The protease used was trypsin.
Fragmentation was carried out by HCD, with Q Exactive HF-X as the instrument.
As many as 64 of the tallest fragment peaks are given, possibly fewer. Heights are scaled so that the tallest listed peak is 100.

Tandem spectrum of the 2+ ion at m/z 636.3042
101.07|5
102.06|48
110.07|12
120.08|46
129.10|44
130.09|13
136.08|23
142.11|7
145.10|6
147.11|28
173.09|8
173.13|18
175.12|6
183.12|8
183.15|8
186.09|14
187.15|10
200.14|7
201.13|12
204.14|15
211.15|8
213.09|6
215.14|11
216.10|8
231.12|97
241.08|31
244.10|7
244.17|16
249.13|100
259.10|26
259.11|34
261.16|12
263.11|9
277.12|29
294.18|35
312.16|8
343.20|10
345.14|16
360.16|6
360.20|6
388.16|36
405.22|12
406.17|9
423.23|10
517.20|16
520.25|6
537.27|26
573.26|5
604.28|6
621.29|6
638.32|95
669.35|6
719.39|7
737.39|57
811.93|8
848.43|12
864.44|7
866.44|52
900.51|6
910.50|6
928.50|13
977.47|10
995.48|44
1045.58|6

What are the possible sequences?
- EFEEVTNEFK [99%]

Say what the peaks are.
m/z 147.11: y1
m/z 294.18: y2
m/z 423.23: y3
m/z 537.27: y4
m/z 638.32: y5
m/z 737.39: y6
m/z 866.44: y7
m/z 995.48: y8
m/z 277.12: b2
m/z 406.17: b3
m/z 129.10: y1-H2O
m/z 130.09: y1-NH3
m/z 405.22: y3-H2O
m/z 520.25: y4-NH3
m/z 621.29: y5-NH3
m/z 719.39: y6-H2O
m/z 848.43: y7-H2O
m/z 977.47: y8-H2O
m/z 259.11: b2-H2O
m/z 388.16: b3-H2O
m/z 517.20: b4-H2O
m/z 102.06: a1
m/z 249.13: a2
m/z 173.13: int(VT-CO)
m/z 183.12: int(VT-H2O)
m/z 201.13: int(VT)
m/z 216.10: int(TN)
m/z 241.08: int(EE-H2O)
m/z 244.10: int(NE)
m/z 259.10: int(EE)
m/z 345.14: int(TNE)
m/z 120.08: immonium F